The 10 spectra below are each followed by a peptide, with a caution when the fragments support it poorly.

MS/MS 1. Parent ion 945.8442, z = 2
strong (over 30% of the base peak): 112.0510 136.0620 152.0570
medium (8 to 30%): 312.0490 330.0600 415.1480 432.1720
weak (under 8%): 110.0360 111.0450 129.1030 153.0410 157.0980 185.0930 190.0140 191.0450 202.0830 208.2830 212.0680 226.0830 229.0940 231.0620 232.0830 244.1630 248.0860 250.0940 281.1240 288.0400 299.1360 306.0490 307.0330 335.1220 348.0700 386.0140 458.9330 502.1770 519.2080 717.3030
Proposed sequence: NNSGGNGDQYS[Phospho]PTSPSND (prob. 0.80) / other (prob. 0.20)
Explained peaks:
b2-NH3 212.0680
b2 229.0940
y2-NH3 231.0620
y2 248.0860
y3 335.1220
y4-NH3 415.1480
y4 432.1720
y5-NH3 502.1770
y5 519.2080
y7 717.3030

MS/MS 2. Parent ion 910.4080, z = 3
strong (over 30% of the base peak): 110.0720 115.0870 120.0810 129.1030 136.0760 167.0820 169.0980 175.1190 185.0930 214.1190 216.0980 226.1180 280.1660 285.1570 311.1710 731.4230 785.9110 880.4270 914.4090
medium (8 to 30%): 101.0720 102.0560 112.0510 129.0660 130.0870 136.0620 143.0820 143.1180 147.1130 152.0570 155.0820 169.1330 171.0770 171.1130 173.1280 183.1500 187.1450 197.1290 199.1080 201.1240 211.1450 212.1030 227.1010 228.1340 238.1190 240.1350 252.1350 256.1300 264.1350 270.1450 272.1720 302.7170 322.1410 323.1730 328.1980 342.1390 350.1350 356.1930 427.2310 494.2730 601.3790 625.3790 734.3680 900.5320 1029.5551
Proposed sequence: TNGDS[Phospho]TESSSLPSLEDEGEIGQLRK (prob. 0.30) / TNGDSTESSS[Phospho]LPSLEDEGEIGQLRK (prob. 0.15) / TNGDST[Phospho]ESSSLPSLEDEGEIGQLRK (prob. 0.15) / TNGDSTES[Phospho]SSLPSLEDEGEIGQLRK (prob. 0.15) / other (prob. 0.25)
Explained peaks, taking the likeliest candidate:
Imm-Q 101.0720
Imm-E 102.0560
y1-H2O 129.1030
y1-NH3 130.0870
y1 147.1130
b2 216.0980
y5 601.3790
y14²⁺ 785.9110
y8 900.5320

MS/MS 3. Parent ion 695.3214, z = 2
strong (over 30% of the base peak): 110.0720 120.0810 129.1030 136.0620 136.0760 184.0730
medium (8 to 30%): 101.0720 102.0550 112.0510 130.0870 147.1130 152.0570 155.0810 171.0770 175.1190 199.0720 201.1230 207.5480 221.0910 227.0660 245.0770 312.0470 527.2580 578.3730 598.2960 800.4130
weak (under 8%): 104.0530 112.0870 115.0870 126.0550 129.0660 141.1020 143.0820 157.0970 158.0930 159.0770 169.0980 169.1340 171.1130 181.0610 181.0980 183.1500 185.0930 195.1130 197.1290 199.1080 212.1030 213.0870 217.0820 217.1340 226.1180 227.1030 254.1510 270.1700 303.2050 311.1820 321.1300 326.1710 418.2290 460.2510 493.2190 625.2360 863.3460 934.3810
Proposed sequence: QAEYQSQHDVGK (prob. 0.90)
Matched intensity: 26%
Backbone bonds with an ion: 3 of 11
Explained peaks:
a1 101.0720
Imm-E 102.0550
Imm-H 110.0720
y1-H2O 129.1030
y1-NH3 130.0870
Imm-Y 136.0760
y1 147.1130
y3 303.2050
y4 418.2290

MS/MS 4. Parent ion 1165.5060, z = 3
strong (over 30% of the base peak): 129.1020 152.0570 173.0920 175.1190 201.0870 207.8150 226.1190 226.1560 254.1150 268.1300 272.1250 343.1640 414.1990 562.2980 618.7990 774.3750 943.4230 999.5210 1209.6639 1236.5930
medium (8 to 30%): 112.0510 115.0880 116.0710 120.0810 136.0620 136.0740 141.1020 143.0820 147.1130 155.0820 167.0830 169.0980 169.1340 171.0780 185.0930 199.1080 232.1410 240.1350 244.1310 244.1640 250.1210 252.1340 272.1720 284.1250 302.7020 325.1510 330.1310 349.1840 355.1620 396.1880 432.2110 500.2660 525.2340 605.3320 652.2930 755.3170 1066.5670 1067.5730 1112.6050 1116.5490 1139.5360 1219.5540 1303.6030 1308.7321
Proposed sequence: STTAAEETPAALS[Phospho]DDGEDDDDVPLPKPDAQSTR (prob. 0.85) / STTAAEET[Phospho]PAALSDDGEDDDDVPLPKPDAQSTR (prob. 0.05)
Matched intensity: 43%
Backbone bonds with an ion: 8 of 32
Explained peaks, taking the likeliest candidate:
b2-H2O 171.0780
y1 175.1190
int(TAA-H2O) 226.1190
int(PAA) 240.1350
int(TAA) 244.1310
b3-H2O 272.1250
int(PDA) 284.1250
int(AEE) 330.1310
b4-H2O 343.1640
b5-H2O 414.1990
b5 432.2110
y9²⁺ 500.2660
y5 562.2980
y11²⁺ 605.3320
y7 774.3750
y9 999.5210
y10 1112.6050
y11 1209.6639
y23-H3PO4²⁺ 1219.5540
y25-H3PO4²⁺ 1303.6030
y12 1308.7321

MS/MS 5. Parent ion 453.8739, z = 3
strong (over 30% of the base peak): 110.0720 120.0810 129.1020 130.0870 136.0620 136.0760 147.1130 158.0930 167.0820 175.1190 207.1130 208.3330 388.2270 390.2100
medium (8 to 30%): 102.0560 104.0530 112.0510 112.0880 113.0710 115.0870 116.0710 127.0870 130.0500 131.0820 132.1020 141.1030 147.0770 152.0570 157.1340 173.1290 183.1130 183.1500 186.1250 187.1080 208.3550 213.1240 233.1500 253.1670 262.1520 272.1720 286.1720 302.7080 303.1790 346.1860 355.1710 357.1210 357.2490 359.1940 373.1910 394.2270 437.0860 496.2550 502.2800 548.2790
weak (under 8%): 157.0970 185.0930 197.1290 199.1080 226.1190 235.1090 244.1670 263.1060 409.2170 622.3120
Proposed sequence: LRYS[Phospho]PDSASGAR (prob. 0.85) / other (prob. 0.15)
Matched intensity: 26%
Backbone bonds with an ion: 4 of 11
Explained peaks:
Imm-R-NH3 112.0880
b2-NH3²⁺ 127.0870
Imm-Y 136.0760
y1-NH3 158.0930
y1 175.1190
b2-NH3 253.1670
y3 303.1790
y4 390.2100
b4-H3PO4 502.2800
y6 548.2790

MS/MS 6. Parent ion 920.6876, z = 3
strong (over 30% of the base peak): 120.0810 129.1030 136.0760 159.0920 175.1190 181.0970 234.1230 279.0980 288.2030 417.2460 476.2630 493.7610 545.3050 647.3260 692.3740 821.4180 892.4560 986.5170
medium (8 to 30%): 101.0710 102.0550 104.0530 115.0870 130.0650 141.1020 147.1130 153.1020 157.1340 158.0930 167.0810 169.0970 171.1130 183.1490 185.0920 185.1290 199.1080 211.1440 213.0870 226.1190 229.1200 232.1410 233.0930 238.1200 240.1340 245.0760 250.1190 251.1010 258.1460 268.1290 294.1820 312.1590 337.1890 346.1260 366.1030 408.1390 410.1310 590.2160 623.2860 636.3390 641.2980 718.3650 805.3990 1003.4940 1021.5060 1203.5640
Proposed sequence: YDETSSWGTEDGES[Phospho]DEAEFQELR (prob. 0.55) / YDETSS[Phospho]WGTEDGESDEAEFQELR (prob. 0.10) / YDETS[Phospho]SWGTEDGESDEAEFQELR (prob. 0.10) / YDET[Phospho]SSWGTEDGESDEAEFQELR (prob. 0.05) / other (prob. 0.20)
Explained peaks, taking the likeliest candidate:
Imm-Q 101.0710
Imm-E 102.0550
Imm-F 120.0810
Imm-Y 136.0760
y1-NH3 158.0930
Imm-W 159.0920
y1 175.1190
int(DE) 245.0760
a2 251.1010
b2 279.0980
y2 288.2030
int(DET) 346.1260
b3 408.1390
y3 417.2460
y4 545.3050
y5 692.3740
y6 821.4180
y7 892.4560
y8-H2O 1003.4940
y8 1021.5060

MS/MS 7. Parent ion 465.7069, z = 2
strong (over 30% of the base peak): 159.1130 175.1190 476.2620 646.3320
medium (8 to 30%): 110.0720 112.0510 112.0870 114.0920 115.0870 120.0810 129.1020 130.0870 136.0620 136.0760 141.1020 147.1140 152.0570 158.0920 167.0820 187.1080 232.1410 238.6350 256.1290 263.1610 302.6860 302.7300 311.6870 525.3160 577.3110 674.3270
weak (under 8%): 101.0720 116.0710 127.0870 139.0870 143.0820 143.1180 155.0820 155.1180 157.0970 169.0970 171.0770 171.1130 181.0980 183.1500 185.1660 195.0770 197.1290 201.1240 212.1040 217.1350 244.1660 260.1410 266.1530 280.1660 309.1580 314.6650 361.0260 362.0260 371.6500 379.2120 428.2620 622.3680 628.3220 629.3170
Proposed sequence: SVS[Phospho]TPFGR (prob. 0.95)
Matched intensity: 45%
Backbone bonds with an ion: 6 of 7
Explained peaks:
Imm-R-NH3 112.0870
Imm-F 120.0810
y1-NH3 158.0920
a2 159.1130
b2-H2O 169.0970
y1 175.1190
b2 187.1080
y2 232.1410
y4²⁺ 238.6350
b3-H3PO4 256.1290
y3 379.2120
y4 476.2620
y5 577.3110
y6-H3PO4 646.3320

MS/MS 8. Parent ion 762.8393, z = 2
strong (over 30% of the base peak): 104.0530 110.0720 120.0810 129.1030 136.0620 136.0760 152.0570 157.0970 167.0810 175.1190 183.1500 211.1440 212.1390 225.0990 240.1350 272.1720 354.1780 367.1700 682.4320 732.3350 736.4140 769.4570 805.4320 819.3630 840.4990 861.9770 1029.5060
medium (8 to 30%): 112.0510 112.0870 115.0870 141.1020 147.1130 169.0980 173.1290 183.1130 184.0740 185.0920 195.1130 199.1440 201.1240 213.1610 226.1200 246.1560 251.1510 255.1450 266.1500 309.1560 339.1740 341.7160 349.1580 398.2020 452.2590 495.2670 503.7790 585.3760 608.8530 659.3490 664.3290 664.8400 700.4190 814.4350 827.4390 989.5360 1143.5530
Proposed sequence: TS[Phospho]INPISPMEEAR (prob. 0.65) / T[Phospho]SINPISPMEEAR (prob. 0.35)
Explained peaks, taking the likeliest candidate:
Imm-M 104.0530
Imm-R-NH3 112.0870
y1 175.1190
y2 246.1560
b4-H3PO4 398.2020
y6 732.3350
y7 819.3630
y9 1029.5060
y10 1143.5530

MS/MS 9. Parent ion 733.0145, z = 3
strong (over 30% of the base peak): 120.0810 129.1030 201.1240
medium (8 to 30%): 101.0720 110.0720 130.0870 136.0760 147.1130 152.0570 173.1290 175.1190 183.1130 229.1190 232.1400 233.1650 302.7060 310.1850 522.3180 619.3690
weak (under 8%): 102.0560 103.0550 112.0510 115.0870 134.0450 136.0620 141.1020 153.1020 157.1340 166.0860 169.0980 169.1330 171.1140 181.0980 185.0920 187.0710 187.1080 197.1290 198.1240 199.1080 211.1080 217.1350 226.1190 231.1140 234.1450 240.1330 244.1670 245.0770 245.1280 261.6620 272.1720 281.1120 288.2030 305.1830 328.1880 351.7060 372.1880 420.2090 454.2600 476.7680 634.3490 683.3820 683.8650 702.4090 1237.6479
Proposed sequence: EVVVKQDPADDSNT[Phospho]PPHLR (prob. 0.90)
Matched intensity: 29%
Backbone bonds with an ion: 6 of 18
Explained peaks:
Imm-Q 101.0720
a1 102.0560
Imm-H 110.0720
y1 175.1190
a2 201.1240
b2-H2O 211.1080
b2 229.1190
y4²⁺ 261.6620
y2 288.2030
y5²⁺ 310.1850
b3 328.1880
y6-H3PO4²⁺ 351.7060
int(KQD) 372.1880
y4 522.3180
y5 619.3690
y6-H3PO4 702.4090

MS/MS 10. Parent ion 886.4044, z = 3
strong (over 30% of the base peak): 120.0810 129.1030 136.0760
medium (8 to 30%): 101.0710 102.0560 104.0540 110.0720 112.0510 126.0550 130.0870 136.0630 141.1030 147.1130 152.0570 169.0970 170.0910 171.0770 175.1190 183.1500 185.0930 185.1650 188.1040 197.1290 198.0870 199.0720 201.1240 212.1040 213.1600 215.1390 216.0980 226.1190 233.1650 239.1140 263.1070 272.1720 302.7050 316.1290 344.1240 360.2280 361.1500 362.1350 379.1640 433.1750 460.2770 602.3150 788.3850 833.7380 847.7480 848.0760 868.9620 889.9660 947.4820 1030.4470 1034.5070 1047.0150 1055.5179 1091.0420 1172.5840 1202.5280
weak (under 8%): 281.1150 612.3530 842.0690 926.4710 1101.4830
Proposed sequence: QSYASEDYENEVRS[Phospho]PPLPSRPR (prob. 0.85) / other (prob. 0.15)
Matched intensity: 38%
Backbone bonds with an ion: 6 of 21
Explained peaks:
a1 101.0710
Imm-E 102.0560
Imm-Y 136.0760
y1 175.1190
a2 188.1040
b2-H2O 198.0870
b2-NH3 199.0720
b2 216.0980
y2 272.1720
b3-H2O 361.1500
b3-NH3 362.1350
b3 379.1640
b4-NH3 433.1750
y8²⁺ 460.2770
y5 612.3530
y15-H3PO4²⁺ 889.9660
y16-H3PO4²⁺ 947.4820
y18-H3PO4²⁺ 1055.5179
y19-H3PO4²⁺ 1091.0420

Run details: The sample under study is from Neurospora crassa. The proteins underwent trypsin digestion. Data were collected on Q Exactive.